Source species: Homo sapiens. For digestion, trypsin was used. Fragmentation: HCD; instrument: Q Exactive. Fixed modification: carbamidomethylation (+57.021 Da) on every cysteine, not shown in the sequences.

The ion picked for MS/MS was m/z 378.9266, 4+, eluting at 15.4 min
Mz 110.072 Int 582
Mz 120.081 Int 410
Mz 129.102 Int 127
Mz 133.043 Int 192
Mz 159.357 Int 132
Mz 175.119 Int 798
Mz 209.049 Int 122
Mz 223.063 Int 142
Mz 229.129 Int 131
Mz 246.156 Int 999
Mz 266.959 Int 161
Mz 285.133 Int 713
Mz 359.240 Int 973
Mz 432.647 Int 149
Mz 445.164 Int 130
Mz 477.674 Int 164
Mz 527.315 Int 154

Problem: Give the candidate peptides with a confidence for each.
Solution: FHCPHCDTVIAR - 0.99

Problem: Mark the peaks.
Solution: 110.072 -> H immonium | 120.081 -> F immonium | 133.043 -> C(cam) immonium | 175.119 -> y1 | 229.129 -> y2-NH3 | 246.156 -> y2 | 285.133 -> b2 | 359.240 -> y3 | 445.164 -> b3 | 477.674 -> b7^2

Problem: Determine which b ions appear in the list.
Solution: b2, b3 and b7.

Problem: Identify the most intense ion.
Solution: The peak at m/z 246.156 is assigned to y2, which represents the last 2 residues (AR), charge 1+.

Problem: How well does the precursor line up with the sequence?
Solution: m/z calculated: 378.9263. Resulting error: +0.7 ppm.